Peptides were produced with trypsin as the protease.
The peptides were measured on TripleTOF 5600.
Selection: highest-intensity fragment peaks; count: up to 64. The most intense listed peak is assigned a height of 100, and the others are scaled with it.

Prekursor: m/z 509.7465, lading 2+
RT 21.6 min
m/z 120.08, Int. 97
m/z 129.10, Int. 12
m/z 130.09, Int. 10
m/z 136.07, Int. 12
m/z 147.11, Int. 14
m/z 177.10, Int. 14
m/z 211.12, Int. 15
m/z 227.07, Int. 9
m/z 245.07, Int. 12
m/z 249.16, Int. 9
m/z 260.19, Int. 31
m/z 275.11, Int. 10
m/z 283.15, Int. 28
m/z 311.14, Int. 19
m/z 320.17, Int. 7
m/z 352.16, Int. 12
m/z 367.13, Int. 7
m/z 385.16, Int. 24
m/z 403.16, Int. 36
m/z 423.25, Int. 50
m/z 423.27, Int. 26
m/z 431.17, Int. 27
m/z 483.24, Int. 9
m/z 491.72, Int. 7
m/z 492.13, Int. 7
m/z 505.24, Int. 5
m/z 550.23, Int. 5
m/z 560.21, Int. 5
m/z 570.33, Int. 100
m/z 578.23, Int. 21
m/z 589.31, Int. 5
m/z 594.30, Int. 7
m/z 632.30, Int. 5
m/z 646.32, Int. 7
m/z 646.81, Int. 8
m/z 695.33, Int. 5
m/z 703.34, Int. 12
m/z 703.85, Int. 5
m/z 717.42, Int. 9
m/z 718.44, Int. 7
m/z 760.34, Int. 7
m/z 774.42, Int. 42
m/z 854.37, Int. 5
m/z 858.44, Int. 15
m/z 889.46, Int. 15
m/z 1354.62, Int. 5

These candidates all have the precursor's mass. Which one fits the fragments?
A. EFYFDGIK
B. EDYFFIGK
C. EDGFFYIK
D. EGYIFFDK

C
Match counts for b and y ions: 3 for A, 3 for B, 6 for C and 2 for D.

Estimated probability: 0.99
Peak labels: y1-H2O+ (129.10), y1-NH3+ (130.09), imm. Y (136.07), y1+ (147.11), b2-H2O+ (227.07), y2+ (260.19), internal GFF (352.16), y3+ (423.25), y4+ (570.33), b5-H2O+ (578.23), y6+ (774.42), b7-H2O+ (854.37), y7+ (889.46)